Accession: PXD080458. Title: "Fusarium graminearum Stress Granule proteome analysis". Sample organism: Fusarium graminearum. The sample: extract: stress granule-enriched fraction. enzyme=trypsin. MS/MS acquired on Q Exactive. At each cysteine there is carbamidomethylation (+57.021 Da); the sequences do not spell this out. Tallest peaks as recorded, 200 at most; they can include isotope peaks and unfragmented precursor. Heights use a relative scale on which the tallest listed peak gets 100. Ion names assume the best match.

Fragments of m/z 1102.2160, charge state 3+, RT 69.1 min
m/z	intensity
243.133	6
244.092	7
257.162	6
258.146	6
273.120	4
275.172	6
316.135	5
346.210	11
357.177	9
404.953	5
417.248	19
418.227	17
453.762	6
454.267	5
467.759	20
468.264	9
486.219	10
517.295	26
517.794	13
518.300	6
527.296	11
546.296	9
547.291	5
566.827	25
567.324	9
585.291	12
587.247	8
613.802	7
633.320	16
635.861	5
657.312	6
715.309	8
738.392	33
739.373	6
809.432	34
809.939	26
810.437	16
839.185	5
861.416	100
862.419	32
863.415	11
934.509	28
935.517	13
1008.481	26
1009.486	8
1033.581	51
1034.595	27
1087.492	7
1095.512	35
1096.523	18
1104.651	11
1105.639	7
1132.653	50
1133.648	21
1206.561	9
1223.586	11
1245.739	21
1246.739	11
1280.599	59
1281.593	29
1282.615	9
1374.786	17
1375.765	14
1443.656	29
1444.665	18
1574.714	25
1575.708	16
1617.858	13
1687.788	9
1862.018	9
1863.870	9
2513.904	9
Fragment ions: y2 +QK 275.17; y3 +A 346.21; y4 +A 417.25; y5 +E 546.30; y6 +S 633.32; y8 +PM 861.42; y9 +F 1008.48; y10 +S 1095.51; y11 +Q 1223.59; y12 +G 1280.60; y13 +Y 1443.66; y14 +M 1574.71; y15 +L 1687.79; b5 527.30; b7 +PN 738.39; b8²⁺ +P 418.23; b9 +V 934.51; b9²⁺ 467.76; b10 +V 1033.58; b10²⁺ 517.30; b11 +V 1132.65; b11²⁺ 566.83; b12 +L 1245.74; b13 +E 1374.79; b15 +NE 1617.86; b15²⁺ 809.43; b17 +LM 1862.02; y2-H2O 257.16; y2-NH3 258.15; y11-NH3 1206.56; a11 1104.65; internal LE 243.13; internal EN 244.09; internal GQS 273.12; internal PMS 316.14; internal LEN 357.18; internal LENE 486.22; b9²⁺ 13C 468.26; b10²⁺ 13C 517.79; b10²⁺ 13C2 518.30; b11²⁺ 13C 567.32; b15²⁺ 13C 809.94; b15²⁺ 13C2 810.44; y8 13C 862.42; y8 13C2 863.42; b9 13C 935.52; y9 13C 1009.49; y10 13C 1096.52; b11 13C 1133.65; b12 13C 1246.74; y12 13C 1281.59; y13 13C 1444.67; y14 13C 1575.71
Best hit: AAIRDPNPVVVLENELMYGQSFPMSEAAQK (confident)
Mods: none; Elemental formula: C145H230N38O46S2; Precursor mass error: -0.2 ppm; Share of listed intensity explained: 87%; Measured neutral mass: 3303.626 Da; Residues whose order the peaks leave open: A1-D5, P6-N7, N14-E15, P23-M24, Q29-K30